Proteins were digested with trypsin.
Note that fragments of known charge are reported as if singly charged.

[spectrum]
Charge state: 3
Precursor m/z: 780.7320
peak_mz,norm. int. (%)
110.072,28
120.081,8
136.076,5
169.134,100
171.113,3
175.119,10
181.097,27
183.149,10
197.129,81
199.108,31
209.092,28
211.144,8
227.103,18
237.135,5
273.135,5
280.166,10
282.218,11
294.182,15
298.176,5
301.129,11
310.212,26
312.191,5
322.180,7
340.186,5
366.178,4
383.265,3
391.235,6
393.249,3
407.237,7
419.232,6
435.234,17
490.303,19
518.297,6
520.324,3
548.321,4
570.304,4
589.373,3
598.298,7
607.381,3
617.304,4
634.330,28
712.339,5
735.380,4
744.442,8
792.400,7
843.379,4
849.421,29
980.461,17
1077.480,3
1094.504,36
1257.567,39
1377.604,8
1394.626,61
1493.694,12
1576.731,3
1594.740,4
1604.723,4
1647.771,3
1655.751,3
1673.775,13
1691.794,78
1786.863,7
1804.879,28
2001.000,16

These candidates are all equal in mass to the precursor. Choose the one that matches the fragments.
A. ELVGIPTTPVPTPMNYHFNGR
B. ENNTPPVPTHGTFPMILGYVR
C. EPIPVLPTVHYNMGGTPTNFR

C

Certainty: 0.99
Ion assignments:
- 175.12: y1
- 634.33: y5
- 735.38: y6
- 792.40: y7
- 849.42: y8
- 980.46: y9
- 1094.50: y10
- 1257.57: y11
- 1394.63: y12
- 1493.69: y13
- 1594.74: y14
- 1691.79: y15
- 1804.88: y16
- 2001.00: y18
- 227.10: b2
- 340.19: b3
- 617.30: y5-NH3
- 1077.48: y10-NH3
- 1377.60: y12-NH3
- 1576.73: y14-H2O
- 1673.78: y15-H2O
- 209.09: b2-H2O
- 419.23: b4-H2O
- 518.30: b5-H2O
- 199.11: a2
- 312.19: a3
- 169.13: int(PV-CO)
- 183.15: int(PI-CO)
- 197.13: int(PV)
- 211.14: int(PI)
- 237.14: int(VH)
- 273.14: int(HY-CO)
- 280.17: int(PTV-H2O)
- 298.18: int(PTV)
- 301.13: int(HY)
- 310.21: int(IPV)
- 435.23: int(PTVH)
- 598.30: int(PTVHY)
- 607.38: int(PVLPTV)
- 712.34: int(PTVHYN)
- 110.07: immonium H
- 120.08: immonium F
- 136.08: immonium Y